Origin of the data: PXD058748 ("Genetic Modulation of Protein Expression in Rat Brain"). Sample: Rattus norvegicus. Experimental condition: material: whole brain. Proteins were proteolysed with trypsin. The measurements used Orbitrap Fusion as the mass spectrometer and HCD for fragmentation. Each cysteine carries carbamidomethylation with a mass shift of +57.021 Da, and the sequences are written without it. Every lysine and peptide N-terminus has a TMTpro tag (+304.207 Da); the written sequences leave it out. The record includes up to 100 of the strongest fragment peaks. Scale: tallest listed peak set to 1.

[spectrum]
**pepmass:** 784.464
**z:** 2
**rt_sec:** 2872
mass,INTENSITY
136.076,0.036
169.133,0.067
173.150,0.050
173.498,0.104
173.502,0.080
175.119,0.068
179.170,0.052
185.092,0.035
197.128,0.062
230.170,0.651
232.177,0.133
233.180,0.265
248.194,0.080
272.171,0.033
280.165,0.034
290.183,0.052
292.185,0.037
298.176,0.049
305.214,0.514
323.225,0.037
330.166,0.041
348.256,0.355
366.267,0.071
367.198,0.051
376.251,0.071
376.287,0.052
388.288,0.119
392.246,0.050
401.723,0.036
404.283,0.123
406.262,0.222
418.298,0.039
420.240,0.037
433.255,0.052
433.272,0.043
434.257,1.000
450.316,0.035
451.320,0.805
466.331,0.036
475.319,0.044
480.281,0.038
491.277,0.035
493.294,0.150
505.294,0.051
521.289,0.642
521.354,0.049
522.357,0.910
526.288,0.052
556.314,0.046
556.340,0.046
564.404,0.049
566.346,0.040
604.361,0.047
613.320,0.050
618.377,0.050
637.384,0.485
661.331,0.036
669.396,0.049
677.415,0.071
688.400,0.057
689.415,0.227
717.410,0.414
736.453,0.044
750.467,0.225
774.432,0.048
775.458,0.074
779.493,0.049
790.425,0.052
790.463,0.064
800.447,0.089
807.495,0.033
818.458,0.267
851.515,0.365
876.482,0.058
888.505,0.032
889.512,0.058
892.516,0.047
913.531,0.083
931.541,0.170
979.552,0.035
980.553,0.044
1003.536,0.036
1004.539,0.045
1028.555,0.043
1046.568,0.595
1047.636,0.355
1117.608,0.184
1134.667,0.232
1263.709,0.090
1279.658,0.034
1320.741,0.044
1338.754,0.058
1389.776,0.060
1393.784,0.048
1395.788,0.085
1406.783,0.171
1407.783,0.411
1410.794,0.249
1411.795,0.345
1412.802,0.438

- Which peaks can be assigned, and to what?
  169.13 internal-PV-CO
185.09 internal-SP
197.13 internal-PV
280.17 internal-PVT-H2O
298.18 internal-PVT
305.21 intact tag
330.17 internal-TLD
406.26 a1
434.26 b1
451.32 y1
493.29 a2
521.29 b2
522.36 y2
526.29 internal-PVTLD
637.38 y3
689.42 a4
717.41 b4
750.47 y4
775.46 parent-H2O(2+)
790.46 a5
800.45 b5-H2O
818.46 b5
851.52 y5
913.53 b6-H2O
931.54 b6
1028.56 b7-H2O
1046.57 b7
1047.64 y7
1117.61 b8
1134.67 y8

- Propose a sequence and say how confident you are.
  ESPVTLDAK
Posterior probability: 0.99
Alternatives: none found

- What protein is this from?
  TP53-binding protein 1 (Tp53bp1, F1M842), residues 859 to 867.